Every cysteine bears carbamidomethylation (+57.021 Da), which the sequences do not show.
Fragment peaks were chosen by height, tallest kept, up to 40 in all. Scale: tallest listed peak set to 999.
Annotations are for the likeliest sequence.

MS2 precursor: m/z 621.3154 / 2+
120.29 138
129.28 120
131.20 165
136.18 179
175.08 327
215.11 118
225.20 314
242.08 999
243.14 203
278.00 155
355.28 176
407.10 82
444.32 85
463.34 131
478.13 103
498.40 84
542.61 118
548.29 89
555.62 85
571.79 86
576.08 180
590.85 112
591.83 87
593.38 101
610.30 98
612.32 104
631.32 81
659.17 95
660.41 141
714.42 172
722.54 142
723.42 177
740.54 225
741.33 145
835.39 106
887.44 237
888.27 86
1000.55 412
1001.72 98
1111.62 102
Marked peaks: 278.00 = y2, 407.10 = y3, 478.13 = y4, 593.38 = y5, 740.54 = y6, 887.44 = y7, 444.32 = y7++, 1000.55 = y8, 242.08 = b2, 355.28 = b3, 835.39 = b7, 129.28 = y1-H2O, 723.42 = y6-NH3, 1111.62 = y9-NH3, 225.20 = b2-NH3, 631.32 = b5-H2O, 612.32 = precursor-H2O++, 120.29 = imm F, 888.27 = y7 13C, 1001.72 = y8 13C
Candidate sequences:
1. IQLFFDAEMK, 99%
Modifications: none | Precursor mass error: +0.0 ppm | Explained intensity: 59% | Backbone bonds with an ion: 7 of 9 | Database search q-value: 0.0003 | Precursor neutral mass: 1240.616 Da

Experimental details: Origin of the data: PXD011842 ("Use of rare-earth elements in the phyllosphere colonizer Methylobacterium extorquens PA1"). The sample is from Methylorubrum extorquens PA1. Experimental condition: strain: PA1; material: bacterial cells. Protein digestion was performed with trypsin. The peptide ions were fragmented by HCD; the mass spectrometer was Orbitrap Fusion. Fragment m/z values are accurate only to about 0.5.